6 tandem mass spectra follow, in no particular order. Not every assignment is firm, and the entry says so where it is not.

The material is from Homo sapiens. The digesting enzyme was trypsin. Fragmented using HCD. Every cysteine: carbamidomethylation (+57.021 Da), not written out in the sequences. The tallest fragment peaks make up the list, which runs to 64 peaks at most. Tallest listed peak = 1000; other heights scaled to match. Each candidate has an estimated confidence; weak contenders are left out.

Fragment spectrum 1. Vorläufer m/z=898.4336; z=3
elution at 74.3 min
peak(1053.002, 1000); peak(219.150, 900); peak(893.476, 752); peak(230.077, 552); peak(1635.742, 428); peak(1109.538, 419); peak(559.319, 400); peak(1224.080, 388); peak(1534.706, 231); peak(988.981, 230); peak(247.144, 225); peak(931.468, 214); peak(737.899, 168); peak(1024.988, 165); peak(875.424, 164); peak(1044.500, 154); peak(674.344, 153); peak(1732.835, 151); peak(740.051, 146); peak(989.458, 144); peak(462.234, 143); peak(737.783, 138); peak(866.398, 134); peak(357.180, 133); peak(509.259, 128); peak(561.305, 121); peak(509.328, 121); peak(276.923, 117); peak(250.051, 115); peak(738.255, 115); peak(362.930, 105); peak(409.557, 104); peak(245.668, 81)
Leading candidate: VFN[Deamidated]NIGADLLTGSESENKEDGLQNK [low, 50%]; alternatively VFNN[Deamidated]IGADLLTGSESENKEDGLQNK [low, 40%]
These differ only in where the modification sits.
Fragment assignments, assuming the first:
peak(1053.002, 1000) (y(20)++); peak(219.150, 900) (a(2)); peak(893.476, 752) (?); peak(230.077, 552) (internal-N[Deamidated]N); peak(1635.742, 428) (y(15)); peak(1109.538, 419) (y(21)++); peak(559.319, 400) (y(5)); peak(1224.080, 388) (y(23)++); peak(1534.706, 231) (y(14)); peak(988.981, 230) (y(18)++); peak(247.144, 225) (b(2)); peak(931.468, 214) (?); peak(737.899, 168) (?); peak(1024.988, 165) (?); peak(875.424, 164) (?); peak(1044.500, 154) (y(20)-NH3++); peak(674.344, 153) (y(6)); peak(1732.835, 151) (?); peak(740.051, 146) (?); peak(989.458, 144) (?); peak(462.234, 143) (?); peak(737.783, 138) (?); peak(866.398, 134) (y(16)-NH3++); peak(357.180, 133) (?); peak(509.259, 128) (?); peak(561.305, 121) (?); peak(509.328, 121) (?); peak(276.923, 117) (?); peak(250.051, 115) (?); peak(738.255, 115) (?); peak(362.930, 105) (?); peak(409.557, 104) (?); peak(245.668, 81) (?)

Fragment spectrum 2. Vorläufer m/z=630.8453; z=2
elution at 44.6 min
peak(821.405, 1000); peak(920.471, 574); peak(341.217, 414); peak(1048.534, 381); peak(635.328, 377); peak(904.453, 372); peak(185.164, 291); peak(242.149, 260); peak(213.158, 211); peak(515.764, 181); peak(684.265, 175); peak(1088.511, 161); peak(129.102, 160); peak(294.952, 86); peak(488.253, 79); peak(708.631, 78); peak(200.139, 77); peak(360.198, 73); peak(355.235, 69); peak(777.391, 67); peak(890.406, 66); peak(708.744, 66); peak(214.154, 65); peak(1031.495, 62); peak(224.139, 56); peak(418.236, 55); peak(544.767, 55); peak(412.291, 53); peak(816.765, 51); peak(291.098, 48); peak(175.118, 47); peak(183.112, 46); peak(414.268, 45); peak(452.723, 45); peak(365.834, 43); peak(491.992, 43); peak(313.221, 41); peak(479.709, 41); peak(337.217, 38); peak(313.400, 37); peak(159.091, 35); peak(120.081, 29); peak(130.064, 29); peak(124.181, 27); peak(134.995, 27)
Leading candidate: VIQVWFQNAR [low, 50%]; alternatively VLQVWFQNAR [low, 50%]
Leucine and isoleucine cannot be told apart here.
Fragment assignments, assuming the first:
peak(821.405, 1000) (y(6)); peak(920.471, 574) (y(7)); peak(341.217, 414) (b(3)); peak(1048.534, 381) (y(8)); peak(635.328, 377) (y(5)); peak(904.453, 372) (?); peak(185.164, 291) (a(2)); peak(242.149, 260) (internal-IQ); peak(213.158, 211) (b(2)); peak(515.764, 181) (?); peak(684.265, 175) (?); peak(1088.511, 161) (?); peak(129.102, 160) (?); peak(294.952, 86) (?); peak(488.253, 79) (y(4)); peak(708.631, 78) (?); peak(200.139, 77) (?); peak(360.198, 73) (y(3)); peak(355.235, 69) (?); peak(777.391, 67) (?); peak(890.406, 66) (?); peak(708.744, 66) (?); peak(214.154, 65) (internal-IQ-CO); peak(1031.495, 62) (y(8)-NH3); peak(224.139, 56) (?); peak(418.236, 55) (?); peak(544.767, 55) (?); peak(412.291, 53) (?); peak(816.765, 51) (?); peak(291.098, 48) (?); peak(175.118, 47) (y(1)); peak(183.112, 46) (?); peak(414.268, 45) (?); peak(452.723, 45) (?); peak(365.834, 43) (?); peak(491.992, 43) (?); peak(313.221, 41) (a(3)); peak(479.709, 41) (?); peak(337.217, 38) (?); peak(313.400, 37) (?); peak(159.091, 35) (imm. W); peak(120.081, 29) (imm. F); peak(130.064, 29) (?); peak(124.181, 27) (?); peak(134.995, 27) (?)

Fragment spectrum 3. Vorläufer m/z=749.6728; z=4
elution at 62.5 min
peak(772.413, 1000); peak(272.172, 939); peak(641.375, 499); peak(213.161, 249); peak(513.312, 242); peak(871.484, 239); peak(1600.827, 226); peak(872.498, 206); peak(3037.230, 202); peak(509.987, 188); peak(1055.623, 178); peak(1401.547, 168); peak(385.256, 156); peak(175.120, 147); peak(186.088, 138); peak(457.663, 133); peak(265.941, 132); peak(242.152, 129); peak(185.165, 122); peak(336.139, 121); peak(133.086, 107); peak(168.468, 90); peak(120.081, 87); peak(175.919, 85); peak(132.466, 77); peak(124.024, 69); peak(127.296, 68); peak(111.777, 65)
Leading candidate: VLLWQGIGVGQLQLTEGFALVMQQLPR isolated at M+1 [high, 90%]
Fragment assignments:
peak(772.413, 1000) (y(6)); peak(272.172, 939) (y(2)); peak(641.375, 499) (y(5)); peak(213.161, 249) (b(2)); peak(513.312, 242) (y(4)); peak(871.484, 239) (y(7)); peak(1600.827, 226) (?); peak(872.498, 206) (?); peak(3037.230, 202) (?); peak(509.987, 188) (?); peak(1055.623, 178) (y(9)); peak(1401.547, 168) (?); peak(385.256, 156) (y(3)); peak(175.120, 147) (y(1)); peak(186.088, 138) (internal-QG); peak(457.663, 133) (?); peak(265.941, 132) (?); peak(242.152, 129) (internal-QL); peak(185.165, 122) (a(2)); peak(336.139, 121) (?); peak(133.086, 107) (?); peak(168.468, 90) (?); peak(120.081, 87) (imm. F); peak(175.919, 85) (?); peak(132.466, 77) (?); peak(124.024, 69) (?); peak(127.296, 68) (?); peak(111.777, 65) (?)

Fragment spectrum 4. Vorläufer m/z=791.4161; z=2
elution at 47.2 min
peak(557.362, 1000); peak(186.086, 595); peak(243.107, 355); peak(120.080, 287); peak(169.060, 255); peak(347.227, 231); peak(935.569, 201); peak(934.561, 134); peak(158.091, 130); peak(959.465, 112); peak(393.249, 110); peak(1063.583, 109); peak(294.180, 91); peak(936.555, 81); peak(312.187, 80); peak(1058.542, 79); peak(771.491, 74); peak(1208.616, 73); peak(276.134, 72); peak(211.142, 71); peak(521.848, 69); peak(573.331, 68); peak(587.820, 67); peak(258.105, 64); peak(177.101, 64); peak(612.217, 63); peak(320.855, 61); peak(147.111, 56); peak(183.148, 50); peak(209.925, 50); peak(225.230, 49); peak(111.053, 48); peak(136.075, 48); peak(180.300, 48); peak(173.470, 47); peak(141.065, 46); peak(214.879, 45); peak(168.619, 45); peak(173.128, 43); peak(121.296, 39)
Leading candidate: NAGFQEYTIPITVK isolated at M+1 [high, 90%]
Fragment assignments:
peak(557.362, 1000) (y(5)); peak(186.086, 595) (b(2)); peak(243.107, 355) (b(3)); peak(120.080, 287) (imm. F); peak(169.060, 255) (b(2)-NH3); peak(347.227, 231) (y(3)); peak(935.569, 201) (y(8) iso1); peak(934.561, 134) (y(8)); peak(158.091, 130) (a(2)); peak(959.465, 112) (?); peak(393.249, 110) (?); peak(1063.583, 109) (?); peak(294.180, 91) (internal-TIP-H2O); peak(936.555, 81) (?); peak(312.187, 80) (internal-TIP); peak(1058.542, 79) (?); peak(771.491, 74) (y(7)); peak(1208.616, 73) (?); peak(276.134, 72) (internal-FQ); peak(211.142, 71) (internal-IP); peak(521.848, 69) (?); peak(573.331, 68) (?); peak(587.820, 67) (y(10)-NH3++); peak(258.105, 64) (internal-QE); peak(177.101, 64) (?); peak(612.217, 63) (?); peak(320.855, 61) (?); peak(147.111, 56) (y(1)); peak(183.148, 50) (internal-IP-CO); peak(209.925, 50) (?); peak(225.230, 49) (?); peak(111.053, 48) (?); peak(136.075, 48) (imm. Y); peak(180.300, 48) (?); peak(173.470, 47) (?); peak(141.065, 46) (?); peak(214.879, 45) (?); peak(168.619, 45) (?); peak(173.128, 43) (?); peak(121.296, 39) (?)

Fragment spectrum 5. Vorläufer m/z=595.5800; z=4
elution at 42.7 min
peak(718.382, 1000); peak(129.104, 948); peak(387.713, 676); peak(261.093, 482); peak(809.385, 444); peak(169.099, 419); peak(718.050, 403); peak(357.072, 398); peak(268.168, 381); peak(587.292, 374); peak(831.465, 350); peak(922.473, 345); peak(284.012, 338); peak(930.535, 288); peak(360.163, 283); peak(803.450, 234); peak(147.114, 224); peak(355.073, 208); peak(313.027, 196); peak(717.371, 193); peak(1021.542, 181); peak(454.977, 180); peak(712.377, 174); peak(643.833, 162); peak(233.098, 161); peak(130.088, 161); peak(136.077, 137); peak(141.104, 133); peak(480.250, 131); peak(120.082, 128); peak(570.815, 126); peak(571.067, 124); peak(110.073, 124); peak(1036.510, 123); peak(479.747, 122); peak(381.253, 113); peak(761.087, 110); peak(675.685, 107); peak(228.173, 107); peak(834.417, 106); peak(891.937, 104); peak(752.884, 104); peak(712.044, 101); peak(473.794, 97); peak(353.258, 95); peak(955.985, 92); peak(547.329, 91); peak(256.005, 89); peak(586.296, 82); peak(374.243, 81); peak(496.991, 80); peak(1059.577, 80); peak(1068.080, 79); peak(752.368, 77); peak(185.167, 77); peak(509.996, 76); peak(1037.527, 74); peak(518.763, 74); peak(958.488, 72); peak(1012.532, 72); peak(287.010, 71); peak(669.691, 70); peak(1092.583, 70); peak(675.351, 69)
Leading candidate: VKKLKDYAFIHFDERDGAVK [very high, 99%]
Fragment assignments:
peak(718.382, 1000) (y(18)+++ iso1); peak(129.104, 948) (y(1)-H2O); peak(387.713, 676) (y(7)++); peak(261.093, 482) (?); peak(809.385, 444) (?); peak(169.099, 419) (?); peak(718.050, 403) (y(18)+++); peak(357.072, 398) (?); peak(268.168, 381) (?); peak(587.292, 374) (y(10)++); peak(831.465, 350) (?); peak(922.473, 345) (?); peak(284.012, 338) (?); peak(930.535, 288) (?); peak(360.163, 283) (?); peak(803.450, 234) (b(13)++); peak(147.114, 224) (y(1)); peak(355.073, 208) (?); peak(313.027, 196) (?); peak(717.371, 193) (y(12)++); peak(1021.542, 181) (?); peak(454.977, 180) (?); peak(712.377, 174) (b(18)+++ iso1); peak(643.833, 162) (y(11)++); peak(233.098, 161) (?); peak(130.088, 161) (y(1)-NH3); peak(136.077, 137) (imm. Y); peak(141.104, 133) (?); peak(480.250, 131) (?); peak(120.082, 128) (imm. F); peak(570.815, 126) (y(19)++++); peak(571.067, 124) (y(19)++++ iso1); peak(110.073, 124) (imm. H); peak(1036.510, 123) (y(9)); peak(479.747, 122) (?); peak(381.253, 113) (?); peak(761.087, 110) (?); peak(675.685, 107) (y(17)+++ iso1); peak(228.173, 107) (b(2)); peak(834.417, 106) (y(14)++); peak(891.937, 104) (y(15)++); peak(752.884, 104) (y(13)++); peak(712.044, 101) (b(18)+++); peak(473.794, 97) (b(8)++); peak(353.258, 95) (?); peak(955.985, 92) (y(16)++); peak(547.329, 91) (b(9)++); peak(256.005, 89) (?); peak(586.296, 82) (?); peak(374.243, 81) (y(4)); peak(496.991, 80) (?); peak(1059.577, 80) (?); peak(1068.080, 79) (?); peak(752.368, 77) (?); peak(185.167, 77) (?); peak(509.996, 76) (?); peak(1037.527, 74) (?); peak(518.763, 74) (y(9)++); peak(958.488, 72) (?); peak(1012.532, 72) (y(17)++); peak(287.010, 71) (?); peak(669.691, 70) (?); peak(1092.583, 70) (?); peak(675.351, 69) (y(17)+++)

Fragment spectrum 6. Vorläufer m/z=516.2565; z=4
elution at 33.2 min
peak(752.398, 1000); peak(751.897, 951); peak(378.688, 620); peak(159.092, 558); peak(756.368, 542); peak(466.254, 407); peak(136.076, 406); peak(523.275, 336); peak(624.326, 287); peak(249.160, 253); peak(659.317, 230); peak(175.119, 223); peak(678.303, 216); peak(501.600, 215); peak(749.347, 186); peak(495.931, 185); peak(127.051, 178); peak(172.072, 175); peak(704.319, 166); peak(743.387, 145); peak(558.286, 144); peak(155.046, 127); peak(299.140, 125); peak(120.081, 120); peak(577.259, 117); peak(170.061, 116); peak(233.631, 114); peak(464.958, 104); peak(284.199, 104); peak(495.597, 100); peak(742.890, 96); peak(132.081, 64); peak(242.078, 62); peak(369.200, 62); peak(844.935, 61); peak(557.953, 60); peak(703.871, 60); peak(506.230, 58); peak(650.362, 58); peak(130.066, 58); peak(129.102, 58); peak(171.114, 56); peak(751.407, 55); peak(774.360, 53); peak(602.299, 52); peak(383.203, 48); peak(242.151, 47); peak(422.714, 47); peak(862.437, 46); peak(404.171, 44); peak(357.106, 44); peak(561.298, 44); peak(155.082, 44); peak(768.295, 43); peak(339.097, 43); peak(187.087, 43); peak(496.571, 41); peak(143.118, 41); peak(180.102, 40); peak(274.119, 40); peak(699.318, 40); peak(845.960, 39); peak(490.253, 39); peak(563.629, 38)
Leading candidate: GNSDWPERPGLTQTGPGHR [high, 90%]
Fragment assignments:
peak(752.398, 1000) (y(14)++ iso1); peak(751.897, 951) (y(14)++); peak(378.688, 620) (?); peak(159.092, 558) (imm. W); peak(756.368, 542) (?); peak(466.254, 407) (y(4)); peak(136.076, 406) (?); peak(523.275, 336) (y(5)); peak(624.326, 287) (y(6)); peak(249.160, 253) (?); peak(659.317, 230) (?); peak(175.119, 223) (y(1)); peak(678.303, 216) (?); peak(501.600, 215) (y(14)+++); peak(749.347, 186) (?); peak(495.931, 185) (?); peak(127.051, 178) (?); peak(172.072, 175) (b(2)); peak(704.319, 166) (?); peak(743.387, 145) (y(14)-NH3++); peak(558.286, 144) (?); peak(155.046, 127) (b(2)-NH3); peak(299.140, 125) (?); peak(120.081, 120) (?); peak(577.259, 117) (?); peak(170.061, 116) (?); peak(233.631, 114) (y(4)++); peak(464.958, 104) (?); peak(284.199, 104) (?); peak(495.597, 100) (?); peak(742.890, 96) (y(14)-H2O++); peak(132.081, 64) (?); peak(242.078, 62) (b(3)-NH3); peak(369.200, 62) (y(3)); peak(844.935, 61) (y(15)++); peak(557.953, 60) (?); peak(703.871, 60) (?); peak(506.230, 58) (?); peak(650.362, 58) (internal-PERPGL); peak(130.066, 58) (?); peak(129.102, 58) (?); peak(171.114, 56) (?); peak(751.407, 55) (?); peak(774.360, 53) (?); peak(602.299, 52) (?); peak(383.203, 48) (internal-PER); peak(242.151, 47) (?); peak(422.714, 47) (?); peak(862.437, 46) (?); peak(404.171, 44) (?); peak(357.106, 44) (b(4)-NH3); peak(561.298, 44) (?); peak(155.082, 44) (?); peak(768.295, 43) (b(7)-H2O); peak(339.097, 43) (?); peak(187.087, 43) (?); peak(496.571, 41) (?); peak(143.118, 41) (?); peak(180.102, 40) (?); peak(274.119, 40) (?); peak(699.318, 40) (?); peak(845.960, 39) (?); peak(490.253, 39) (?); peak(563.629, 38) (y(15)+++)